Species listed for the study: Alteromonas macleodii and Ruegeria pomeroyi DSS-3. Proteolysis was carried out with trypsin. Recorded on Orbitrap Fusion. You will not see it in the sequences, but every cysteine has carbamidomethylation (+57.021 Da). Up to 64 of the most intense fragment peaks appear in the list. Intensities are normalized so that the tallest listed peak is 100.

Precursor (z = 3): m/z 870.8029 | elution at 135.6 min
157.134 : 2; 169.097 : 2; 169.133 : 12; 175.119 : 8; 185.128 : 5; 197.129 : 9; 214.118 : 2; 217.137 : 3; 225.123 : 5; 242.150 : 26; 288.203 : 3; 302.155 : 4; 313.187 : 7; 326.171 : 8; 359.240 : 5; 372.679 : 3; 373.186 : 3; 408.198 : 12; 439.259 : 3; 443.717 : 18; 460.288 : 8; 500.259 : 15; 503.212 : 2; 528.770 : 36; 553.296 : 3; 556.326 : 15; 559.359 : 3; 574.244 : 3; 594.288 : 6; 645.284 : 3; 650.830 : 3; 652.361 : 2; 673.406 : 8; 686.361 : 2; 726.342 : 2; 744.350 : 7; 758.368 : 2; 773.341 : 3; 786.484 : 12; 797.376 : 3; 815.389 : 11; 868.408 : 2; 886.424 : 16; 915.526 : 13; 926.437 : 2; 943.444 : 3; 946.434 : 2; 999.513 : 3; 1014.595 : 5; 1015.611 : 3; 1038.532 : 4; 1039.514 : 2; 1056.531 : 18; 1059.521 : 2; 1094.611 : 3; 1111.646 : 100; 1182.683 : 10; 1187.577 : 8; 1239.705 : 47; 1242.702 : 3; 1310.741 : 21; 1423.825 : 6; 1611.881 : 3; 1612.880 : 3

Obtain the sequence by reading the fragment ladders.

The precursor appears at m/z 870.8029 with charge 3+; its neutral mass is 2609.387 Da.

y ladder from the C-terminus, baseline water + proton = 19.018:
y1 175.119: +156.101 = R
y2 288.203: +113.084 = L/I
y3 359.240: +71.037 = A
y4 460.288: +101.048 = T
y5 559.359: +99.071 = V
y7 786.484: +227.125 = maybe A + R, or L/I + N, or Q + V; order not shown
y8 915.526: +129.042 = E
y9 1014.595: +99.069 = V
y10 1111.646: +97.051 = P
y11 1182.683: +71.037 = A
y12 1239.705: +57.022 = G
y13 1310.741: +71.036 = A
y14 1423.825: +113.084 = L/I
y16 1611.881: +188.056 = maybe G + M; order not shown
Beyond the last y ion, up to the whole peptide (MH+): 998.51 = a stretch that the mass alone does not identify

Reading from the N-terminal end, the b series starts at a proton (1.007):
b2 242.150: +241.143 = maybe L/I + Q; order not shown
b3 313.187: +71.037 = A
b(n) 744.350: +431.163 = a stretch that the mass alone does not identify
b(n) 815.389: +71.039 = A
b(n) 886.424: +71.035 = A
b(n) 999.513: +113.089 = L/I
b(n) 1056.531: +57.018 = G
b(n) 1187.577: +131.046 = M

These singly charged ions give only part of the sequence: [241.143]A[431.163]AALGMLAGAPVE[227.125]VTALR. L = Leu or Ile.

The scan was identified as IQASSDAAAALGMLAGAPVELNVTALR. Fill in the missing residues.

241.143: IQ, 241.143 by calculation
431.163: SSDAA, 431.165 by calculation
227.125: LN, 227.127 by calculation
Whole peptide: calculated 2609.385 Da, measured 2609.387.

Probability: 99%
Peak annotations:
1111.65 → y10
1239.71 → y12
242.15 → b2
1310.74 → y13
1056.53 → b12
886.42 → b10
556.33 → y10(2+)
915.53 → y8
169.13 → internal PV-CO
786.48 → y7
815.39 → b9
1182.68 → y11
197.13 → internal PV
326.17 → internal PVE
175.12 → y1
1187.58 → b13
460.29 → y4
313.19 → b3
744.35 → b8
1423.83 → y14
1014.60 → y9
359.24 → y3
225.12 → b2-NH3
185.13 → internal AL
302.16 → internal LGM
797.38 → b9-H2O
1612.88 → y16 M+1
439.26 → internal PVEL
559.36 → y5
999.51 → b11
288.20 → y2
1611.88 → y16
1094.61 → y10-NH3
553.30 → internal PVELN
157.13 → internal AL-CO
726.34 → b8-H2O
868.41 → b10-H2O
1039.51 → b12-NH3
169.10 → internal AP
214.12 → internal NV